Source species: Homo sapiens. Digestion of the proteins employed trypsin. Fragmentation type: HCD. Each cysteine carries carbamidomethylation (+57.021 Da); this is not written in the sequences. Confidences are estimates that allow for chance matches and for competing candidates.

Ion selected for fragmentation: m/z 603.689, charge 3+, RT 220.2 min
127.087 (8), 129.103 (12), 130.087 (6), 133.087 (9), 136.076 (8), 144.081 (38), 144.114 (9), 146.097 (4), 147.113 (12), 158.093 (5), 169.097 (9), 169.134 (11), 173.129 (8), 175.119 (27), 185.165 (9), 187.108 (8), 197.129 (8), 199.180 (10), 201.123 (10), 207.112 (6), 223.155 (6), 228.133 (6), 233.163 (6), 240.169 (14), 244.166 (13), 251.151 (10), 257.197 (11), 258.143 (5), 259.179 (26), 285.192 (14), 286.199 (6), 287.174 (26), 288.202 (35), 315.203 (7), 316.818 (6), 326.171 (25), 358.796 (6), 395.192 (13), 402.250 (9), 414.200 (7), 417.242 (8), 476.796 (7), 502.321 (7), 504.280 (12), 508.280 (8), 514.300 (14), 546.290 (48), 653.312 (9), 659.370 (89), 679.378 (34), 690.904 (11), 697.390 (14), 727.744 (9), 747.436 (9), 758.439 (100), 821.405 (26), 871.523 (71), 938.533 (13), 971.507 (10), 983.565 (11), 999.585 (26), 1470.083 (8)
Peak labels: {"175.119": "y1", "288.202": "y2", "417.242": "y3", "546.290": "y4", "659.370": "y5", "758.439": "y6", "871.523": "y7", "999.585": "y8", "285.192": "b2", "697.390": "b6", "938.533": "b8", "158.093": "y1-NH3", "679.378": "b6-H2O", "144.114": "a1", "257.197": "a2", "169.134": "internal-PV-CO", "173.129": "internal-SI-CO", "197.129": "internal-PV", "201.123": "internal-SI", "326.171": "internal-PVE"}
Proposed peptide: (carb)-KLPVESIQIVLEELR (prob. 0.99)
Bond coverage: 10 of 14
Species: Homo sapiens
Precursor neutral mass: 1808.045 Da
Order taken from the database: K1-L2, P3-S6